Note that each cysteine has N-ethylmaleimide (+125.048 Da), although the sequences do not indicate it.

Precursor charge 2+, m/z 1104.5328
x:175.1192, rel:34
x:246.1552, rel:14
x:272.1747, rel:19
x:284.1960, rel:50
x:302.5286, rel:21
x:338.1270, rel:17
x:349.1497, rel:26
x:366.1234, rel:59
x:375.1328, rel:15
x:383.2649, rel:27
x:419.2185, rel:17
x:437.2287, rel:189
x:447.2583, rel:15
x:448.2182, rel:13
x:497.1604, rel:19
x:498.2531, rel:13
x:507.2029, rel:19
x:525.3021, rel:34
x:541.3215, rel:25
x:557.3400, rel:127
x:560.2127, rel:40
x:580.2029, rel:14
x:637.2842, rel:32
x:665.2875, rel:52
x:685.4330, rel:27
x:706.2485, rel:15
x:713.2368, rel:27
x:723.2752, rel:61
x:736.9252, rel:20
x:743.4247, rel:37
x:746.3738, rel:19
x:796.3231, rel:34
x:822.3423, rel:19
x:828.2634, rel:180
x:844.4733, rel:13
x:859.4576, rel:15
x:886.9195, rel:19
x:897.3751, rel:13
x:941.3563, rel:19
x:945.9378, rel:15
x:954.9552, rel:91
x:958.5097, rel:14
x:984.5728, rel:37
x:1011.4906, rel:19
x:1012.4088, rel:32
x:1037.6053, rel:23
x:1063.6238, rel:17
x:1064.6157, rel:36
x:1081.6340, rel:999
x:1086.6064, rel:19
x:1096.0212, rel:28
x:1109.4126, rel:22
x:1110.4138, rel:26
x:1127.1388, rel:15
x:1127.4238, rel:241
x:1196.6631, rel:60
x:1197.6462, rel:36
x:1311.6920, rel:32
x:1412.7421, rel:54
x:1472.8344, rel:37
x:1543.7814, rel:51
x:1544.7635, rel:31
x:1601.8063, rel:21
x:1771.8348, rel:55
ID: WLHCMTDDPPTTKPLTAR [99%]
Modified residues: only the fixed ones | Monoisotopic mass: 2207.0503 Da | Precursor error: +0.3 ppm | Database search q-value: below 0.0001 | Neutral mass: 2207.051 Da | Order taken from the database: P10-T12, P14-T16
Explained peaks: {"y1": 175.1192, "y2": 246.1552, "a2": 272.1747, "internal HC-CO": 338.1270, "internal HC": 366.1234, "b3-H2O": 419.2185, "b3": 437.2287, "internal HCM": 497.1604, "internal PPTTK": 525.3021, "y10²⁺": 541.3215, "y5": 557.3400, "b4": 665.2875, "y6": 685.4330, "b5": 796.3231, "b6": 897.3751, "y16-H2O²⁺": 945.9378, "y16²⁺": 954.9552, "y9": 984.5728, "y17²⁺": 1011.4906, "b7": 1012.4088, "y10-H2O": 1063.6238, "y10-NH3": 1064.6157, "y10": 1081.6340, "prec-NH3²⁺": 1096.0212, "b8-H2O": 1109.4126, "b8-H2O+i": 1110.4138, "b8": 1127.4238, "y11": 1196.6631, "y12": 1311.6920, "y13": 1412.7421, "y14": 1543.7814, "y15": 1771.8348}

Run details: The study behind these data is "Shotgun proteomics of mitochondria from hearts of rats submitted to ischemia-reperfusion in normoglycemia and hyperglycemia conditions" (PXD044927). Source species: Rattus norvegicus. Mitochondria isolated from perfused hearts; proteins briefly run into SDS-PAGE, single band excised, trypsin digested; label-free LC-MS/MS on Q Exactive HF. Conditions of this sample: material: cardiac mitochondria; treatment: ex vivo ischemia-reperfusion; medium: hyperglycemic Krebs-Henseleit buffer. The protease used was trypsin. The experiment used Q Exactive HF as its mass spectrometer.